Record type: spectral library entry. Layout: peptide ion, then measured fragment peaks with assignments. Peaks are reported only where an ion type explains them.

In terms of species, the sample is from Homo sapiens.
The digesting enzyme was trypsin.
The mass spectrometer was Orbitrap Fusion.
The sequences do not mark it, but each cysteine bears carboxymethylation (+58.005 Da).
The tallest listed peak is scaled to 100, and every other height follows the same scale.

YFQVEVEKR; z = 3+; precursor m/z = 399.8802
120.081 (54) = imm. F
136.076 (100) = imm. Y
175.119 (28) = y1
276.136 (14) = int FQ
283.145 (18) = a2
303.215 (25) = y2
321.684 (5) = y5-H2O²⁺
432.259 (15) = y3
435.248 (12) = y7-H2O²⁺
435.745 (19) = y7-NH3²⁺
531.329 (20) = y4
642.362 (7) = y5-H2O
660.374 (34) = y5
759.442 (31) = y6
Chance of being right: 99%

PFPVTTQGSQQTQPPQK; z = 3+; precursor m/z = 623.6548
129.102 (35) = y1-H2O
147.113 (10) = y1
217.134 (35) = a2
245.129 (23) = b2
372.228 (17) = y3
441.253 (10) = b4
469.280 (100) = y4
698.388 (22) = y6
809.418 (9) = y7-NH3
826.445 (13) = y7
954.505 (10) = y8
Chance of being right: 99%

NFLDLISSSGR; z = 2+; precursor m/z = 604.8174
120.081 (29) = imm. F
175.119 (8) = y1
234.125 (84) = a2
261.163 (5) = int FL
262.120 (36) = b2
302.148 (4) = y3-NH3
342.205 (8) = int LDL
357.195 (9) = b3-H2O
358.177 (5) = b3-NH3
375.205 (21) = b3
406.207 (15) = y4
475.226 (6) = y5-H2O
490.232 (17) = b4
493.240 (71) = y5
719.410 (48) = y7
834.438 (100) = y8
947.524 (81) = y9
Chance of being right: 99%